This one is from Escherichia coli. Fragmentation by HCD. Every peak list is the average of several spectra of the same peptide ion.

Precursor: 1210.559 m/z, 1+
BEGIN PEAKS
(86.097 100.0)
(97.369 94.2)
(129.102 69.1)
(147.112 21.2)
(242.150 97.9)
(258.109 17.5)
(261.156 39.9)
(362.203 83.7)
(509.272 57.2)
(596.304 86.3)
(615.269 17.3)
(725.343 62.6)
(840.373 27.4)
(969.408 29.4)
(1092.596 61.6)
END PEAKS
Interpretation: LQEDESFTNK (0.99)
Chemical formula: C51H79N13O21; Calculated monoisotopic mass: 1209.5513 Da; Explained intensity: 80%; Protein: Cysteine synthase A (cysK, P0ABK5); Order not shown by the fragments: L1-Q2
Peak identities:
86.10,imm. L/I
129.10,y1-H2O
147.11,y1
242.15,b2
258.11,QE internal
261.16,y2
362.20,y3
509.27,y4
596.30,y5
725.34,y6
840.37,y7
969.41,y8